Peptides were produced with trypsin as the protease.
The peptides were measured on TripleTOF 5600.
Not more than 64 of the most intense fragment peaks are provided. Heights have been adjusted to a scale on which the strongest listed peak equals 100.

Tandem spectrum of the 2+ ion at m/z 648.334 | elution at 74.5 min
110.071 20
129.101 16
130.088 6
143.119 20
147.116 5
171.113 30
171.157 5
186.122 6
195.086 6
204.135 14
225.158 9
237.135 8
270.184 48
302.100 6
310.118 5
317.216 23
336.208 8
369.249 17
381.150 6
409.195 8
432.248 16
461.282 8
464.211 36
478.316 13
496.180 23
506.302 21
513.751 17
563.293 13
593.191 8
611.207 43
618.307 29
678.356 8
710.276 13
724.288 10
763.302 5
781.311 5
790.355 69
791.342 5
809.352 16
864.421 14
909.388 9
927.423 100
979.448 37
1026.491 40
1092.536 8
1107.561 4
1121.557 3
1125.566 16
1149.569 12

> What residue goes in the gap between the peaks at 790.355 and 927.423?
gap=137.068; residue=histidine (H); residue mass=137.059

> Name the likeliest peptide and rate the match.
AVVVHGDADDLGK (prob. 99%)

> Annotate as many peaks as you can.
110.071 immonium H; 129.101 y1-H2O; 130.088 y1-NH3; 143.119 a2; 171.113 b2; 186.122 y2-H2O; 204.135 y2; 237.135 internal VH; 270.184 b3; 302.100 internal DAD; 310.118 internal HGD; 317.216 y3; 369.249 b4; 381.150 internal HGDA; 432.248 y4; 464.211 y9++; 478.316 a5; 506.302 b5; 513.751 y10++; 618.307 y6; 678.356 b7; 790.355 y8; 864.421 b9; 909.388 y9-H2O; 927.423 y9; 979.448 b10; 1026.491 y10; 1092.536 b11; 1107.561 y11-H2O; 1121.557 a12; 1125.566 y11; 1149.569 b12

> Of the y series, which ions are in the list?
y2, y3, y4, y6, y8, y9, y10 and y11.

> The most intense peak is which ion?
m/z 927.423 is labelled y9, which refers to the last 9 residues (HGDADDLGK), charge 1+.

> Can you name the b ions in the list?
b2, b3, b4, b5, b7, b9, b10, b11 and b12.

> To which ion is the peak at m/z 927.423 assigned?
m/z 927.423 = y9; the last 9 residues (HGDADDLGK), charge 1+.